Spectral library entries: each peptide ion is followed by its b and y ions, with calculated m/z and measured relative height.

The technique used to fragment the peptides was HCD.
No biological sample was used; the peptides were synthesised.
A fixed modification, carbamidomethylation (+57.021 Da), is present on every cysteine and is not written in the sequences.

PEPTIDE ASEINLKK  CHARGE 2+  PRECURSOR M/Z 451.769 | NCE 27
mz:147.113 int:25 [y1]
mz:159.076 int:37 [b2]
mz:275.208 int:11 [y2]
mz:288.119 int:16 [b3]
mz:308.213 int:2 [y5++]
mz:372.734 int:20 [y6++]
mz:388.292 int:8 [y3]
mz:401.203 int:3 [b4]
mz:416.250 int:100 [y7++]
mz:502.335 int:40 [y4]
mz:515.246 int:3 [b5]
mz:615.419 int:64 [y5]
mz:628.330 int:6 [b6]
mz:744.461 int:77 [y6]
mz:831.493 int:38 [y7]

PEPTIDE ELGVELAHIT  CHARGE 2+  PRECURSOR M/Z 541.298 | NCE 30
mz:120.066 int:11 [y1]
mz:233.150 int:6 [y2]
mz:243.134 int:34 [b2]
mz:300.155 int:21 [b3]
mz:370.208 int:52 [y3]
mz:391.724 int:3 [y7++]
mz:399.224 int:8 [b4]
mz:441.246 int:39 [y4]
mz:481.769 int:3 [b9++]
mz:554.330 int:44 [y5]
mz:683.372 int:100 [y6]
mz:782.441 int:13 [y7]
mz:839.462 int:81 [y8]
mz:849.446 int:3 [b8]
mz:952.546 int:3 [y9]

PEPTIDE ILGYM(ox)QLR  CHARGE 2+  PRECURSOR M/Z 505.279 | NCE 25
mz:175.119 int:3 [y1]
mz:227.175 int:25 [b2]
mz:284.197 int:4 [b3]
mz:288.203 int:1 [y2]
mz:363.684 int:2 [y5++]
mz:392.195 int:6 [y6++]
mz:416.262 int:3 [y3]
mz:448.737 int:26 [y7++]
mz:563.297 int:8 [y4]
mz:726.360 int:5 [y5]
mz:783.382 int:100 [y6]
mz:896.466 int:15 [y7]

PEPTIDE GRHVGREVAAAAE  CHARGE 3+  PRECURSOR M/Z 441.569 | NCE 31
mz:148.060 int:40 [y1]
mz:214.130 int:2 [b2]
mz:219.098 int:13 [y2]
mz:396.715 int:2 [b7++]
mz:446.249 int:2 [b8++]
mz:481.768 int:11 [b9++]
mz:517.286 int:49 [b10++]
mz:552.805 int:100 [b11++]
mz:588.323 int:43 [b12++]

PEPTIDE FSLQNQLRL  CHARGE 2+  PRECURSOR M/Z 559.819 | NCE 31
mz:132.102 int:16 [y1]
mz:235.108 int:32 [b2]
mz:288.203 int:21 [y2]
mz:401.287 int:19 [y3]
mz:442.769 int:11 [y7++]
mz:529.346 int:17 [y4]
mz:643.389 int:87 [y5]
mz:771.447 int:100 [y6]
mz:884.531 int:61 [y7]
mz:971.563 int:59 [y8]

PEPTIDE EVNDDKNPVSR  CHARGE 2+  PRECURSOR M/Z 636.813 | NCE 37
mz:175.119 int:30 [y1]
mz:408.222 int:16 [y7++]
mz:458.272 int:100 [y4]
mz:522.757 int:18 [y9++]
mz:572.315 int:55 [y5]
mz:700.410 int:28 [y6]
mz:815.437 int:34 [y7]
mz:930.464 int:21 [y8]
mz:1044.507 int:51 [y9]

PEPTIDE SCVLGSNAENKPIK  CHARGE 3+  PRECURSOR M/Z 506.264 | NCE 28
mz:147.113 int:7 [y1]
mz:248.070 int:49 [b2]
mz:347.138 int:19 [b3]
mz:357.250 int:9 [y3]
mz:400.237 int:2 [y7++]
mz:457.259 int:5 [y8++]
mz:460.222 int:3 [b4]
mz:485.345 int:2 [y4]
mz:500.775 int:9 [y9++]
mz:529.285 int:58 [y10++]
mz:585.828 int:95 [y11++]
mz:599.388 int:6 [y5]
mz:635.362 int:100 [y12++]
mz:715.377 int:6 [y13++]
mz:728.430 int:8 [y6]
mz:799.467 int:6 [y7]
mz:913.510 int:5 [y8]
mz:1000.542 int:2 [y9]
mz:1057.564 int:14 [y10]

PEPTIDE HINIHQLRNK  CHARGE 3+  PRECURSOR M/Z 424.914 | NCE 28
mz:147.113 int:22 [y1]
mz:251.150 int:39 [b2]
mz:308.172 int:29 [b5++]
mz:365.193 int:32 [b3]
mz:372.201 int:27 [b6++]
mz:398.233 int:34 [y6++]
mz:454.775 int:15 [y7++]
mz:478.277 int:76 [b4]
mz:511.796 int:39 [y8++]
mz:530.341 int:46 [y4]
mz:568.338 int:68 [y9++]
mz:615.336 int:24 [b5]
mz:658.399 int:100 [y5]
mz:795.458 int:22 [y6]

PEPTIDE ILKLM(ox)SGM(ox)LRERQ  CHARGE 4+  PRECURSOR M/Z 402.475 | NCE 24
mz:227.175 int:1 [b2]
mz:355.270 int:1 [b3]
mz:418.209 int:2 [y10+++]
mz:460.908 int:34 [y11+++]
mz:496.751 int:5 [y8++]
mz:498.602 int:100 [y12+++]
mz:570.268 int:4 [y9++]
mz:626.810 int:15 [y10++]

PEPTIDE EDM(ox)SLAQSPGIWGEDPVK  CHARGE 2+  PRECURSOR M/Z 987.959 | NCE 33
mz:147.113 int:10 [y1]
mz:245.077 int:5 [b2]
mz:246.181 int:2 [y2]
mz:343.234 int:44 [y3]
mz:392.112 int:19 [b3]
mz:458.261 int:19 [y4]
mz:479.144 int:13 [b4]
mz:587.304 int:5 [y5]
mz:592.228 int:10 [b5]
mz:644.325 int:39 [y6]
mz:663.265 int:8 [b6]
mz:791.324 int:3 [b7]
mz:830.404 int:46 [y7]
mz:878.356 int:2 [b8]
mz:943.488 int:6 [y8]
mz:1000.510 int:12 [y9]
mz:1097.563 int:100 [y10]
mz:1184.595 int:57 [y11]
mz:1312.653 int:16 [y12]
mz:1383.690 int:42 [y13]
mz:1496.774 int:4 [y14]
mz:1583.806 int:3 [y15]